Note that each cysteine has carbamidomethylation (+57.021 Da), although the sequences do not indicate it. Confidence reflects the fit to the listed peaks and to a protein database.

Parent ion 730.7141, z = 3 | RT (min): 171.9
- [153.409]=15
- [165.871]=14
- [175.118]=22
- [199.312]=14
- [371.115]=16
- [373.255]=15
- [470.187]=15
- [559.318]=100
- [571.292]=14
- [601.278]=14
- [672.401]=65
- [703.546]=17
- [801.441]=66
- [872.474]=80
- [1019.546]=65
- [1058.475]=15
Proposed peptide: ESGDVLLSGAEIFAELGEVVR
Assignment confidence: very likely
Other candidates: none found
Calculated monoisotopic mass: 2189.1216 Da | Precursor error: -0.5 ppm | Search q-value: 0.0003 | Source protein: Ketimine reductase mu-crystallin (CRYM, A0ABI7YTM2) | Species: Felis catus | Measured neutral mass: 2189.120 Da | Stretches of unproven order: E1-L6, L7-I12, G17-E18
Peak assignments: {"y1": 175.118, "b4-H2O": 371.115, "y3": 373.255, "b5-H2O": 470.187, "y5": 559.318, "b6": 601.278, "y6": 672.401, "y7": 801.441, "y8": 872.474, "y9": 1019.546}

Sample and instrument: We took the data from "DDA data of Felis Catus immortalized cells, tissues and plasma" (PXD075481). Biological source: Felis catus. Conditions of this sample: material: brain tissue; health: healthy. The sample was digested using trypsin. The mass spectrometer used was Q Exactive HF, with HCD as the fragmentation method.